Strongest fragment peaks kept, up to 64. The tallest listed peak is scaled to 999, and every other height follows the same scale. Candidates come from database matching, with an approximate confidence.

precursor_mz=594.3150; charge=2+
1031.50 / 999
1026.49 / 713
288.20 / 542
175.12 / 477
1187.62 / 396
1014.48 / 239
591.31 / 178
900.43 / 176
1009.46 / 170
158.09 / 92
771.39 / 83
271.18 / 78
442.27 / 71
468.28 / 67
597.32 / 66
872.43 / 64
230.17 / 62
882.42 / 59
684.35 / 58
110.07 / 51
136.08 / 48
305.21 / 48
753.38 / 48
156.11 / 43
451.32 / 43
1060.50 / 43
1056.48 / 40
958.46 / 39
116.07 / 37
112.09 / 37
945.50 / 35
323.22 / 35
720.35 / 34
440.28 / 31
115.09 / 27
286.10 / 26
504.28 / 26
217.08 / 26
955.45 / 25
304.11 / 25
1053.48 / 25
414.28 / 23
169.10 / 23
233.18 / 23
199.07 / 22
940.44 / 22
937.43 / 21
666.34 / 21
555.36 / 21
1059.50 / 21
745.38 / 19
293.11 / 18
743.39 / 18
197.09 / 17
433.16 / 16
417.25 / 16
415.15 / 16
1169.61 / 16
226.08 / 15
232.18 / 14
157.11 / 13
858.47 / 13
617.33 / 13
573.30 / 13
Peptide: [+304.2071]-YESSEIR
Probability: 0.99
Formula: C45[13C]7H83N11[15N]2O18; Precursor error: -0.0 ppm; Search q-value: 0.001; Source protein: Protein disulfide isomerase CRELD2 (CRELD2, Q6UXH1); Species: Homo sapiens
Assigned peaks: [(112.09, "imm(R-NH3)"), (136.08, "imm(Y)"), (157.11, "y1-H2O"), (158.09, "y1-NH3"), (175.12, "y1"), (271.18, "y2-NH3"), (286.10, "internal ESS-H2O"), (288.20, "y2"), (304.11, "internal ESS"), (305.21, "tag ion"), (417.25, "y3"), (433.16, "internal ESSE"), (440.28, "a1"), (468.28, "b1"), (504.28, "y4"), (573.30, "y5-H2O"), (591.31, "y5"), (597.32, "b2"), (666.34, "b3-H2O"), (684.35, "b3"), (720.35, "y6"), (743.39, "a4"), (753.38, "b4-H2O"), (771.39, "b4"), (872.43, "a5"), (882.42, "b5-H2O"), (900.43, "b5"), (1187.62, "parent")]

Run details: The biological material was derived from Homo sapiens. Proteolytic enzyme: trypsin. Analysis was carried out on Q Exactive HF-X. Fragments with a clear isotope pattern were recalculated as singly charged ions.